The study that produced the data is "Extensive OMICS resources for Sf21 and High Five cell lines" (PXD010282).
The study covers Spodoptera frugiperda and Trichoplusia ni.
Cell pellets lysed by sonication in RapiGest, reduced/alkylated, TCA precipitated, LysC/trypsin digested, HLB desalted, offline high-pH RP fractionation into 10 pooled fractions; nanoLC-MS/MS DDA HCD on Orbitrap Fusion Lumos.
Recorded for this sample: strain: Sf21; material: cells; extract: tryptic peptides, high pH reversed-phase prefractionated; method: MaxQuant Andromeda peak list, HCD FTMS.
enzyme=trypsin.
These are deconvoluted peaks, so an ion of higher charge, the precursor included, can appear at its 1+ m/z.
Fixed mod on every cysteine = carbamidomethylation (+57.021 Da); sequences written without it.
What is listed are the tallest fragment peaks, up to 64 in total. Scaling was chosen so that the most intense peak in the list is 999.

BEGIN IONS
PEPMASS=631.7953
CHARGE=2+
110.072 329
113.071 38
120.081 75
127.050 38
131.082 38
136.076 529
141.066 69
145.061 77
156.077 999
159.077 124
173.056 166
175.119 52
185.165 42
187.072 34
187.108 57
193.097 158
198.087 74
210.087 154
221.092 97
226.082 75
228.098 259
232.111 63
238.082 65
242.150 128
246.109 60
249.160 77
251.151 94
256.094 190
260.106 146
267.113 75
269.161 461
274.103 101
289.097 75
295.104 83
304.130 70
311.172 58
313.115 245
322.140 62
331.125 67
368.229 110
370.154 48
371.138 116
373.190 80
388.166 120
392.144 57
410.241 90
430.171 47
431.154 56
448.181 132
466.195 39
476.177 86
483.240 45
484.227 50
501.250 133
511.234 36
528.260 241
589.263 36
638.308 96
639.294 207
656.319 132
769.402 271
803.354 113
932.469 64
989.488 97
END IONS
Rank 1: DGTGYLQCVLH, very strong, 99%
Modifications: only the fixed ones
Calculated mass: 1261.5761 Da
Error: -0.1 ppm
Protein match: Asparagine--tRNA ligase, cytoplasmic (LOC118274672, A0A2H1VNU9)
Fragment ions:
mz,ion
110.07,H immonium
131.08,GT-CO internal
136.08,Y immonium
141.07,GT-H2O internal
145.06,a2
156.08,y1
159.08,GT internal
173.06,b2
193.10,GY-CO internal
221.09,GY internal
232.11,CV-CO internal
242.15,LQ internal
246.11,a3
251.15,y2-H2O
256.09,b3-H2O
260.11,CV internal
269.16,y2
274.10,b3
289.10,QC internal
304.13,TGY-H2O internal
313.12,b4-H2O
322.14,TGY internal
331.13,b4
368.23,y3
373.19,CVL internal
388.17,QCV internal
476.18,b5-H2O
501.25,LQCV internal
528.26,y4
589.26,b6-H2O
639.29,y5-NH3
656.32,y5
769.40,y6
932.47,y7
989.49,y8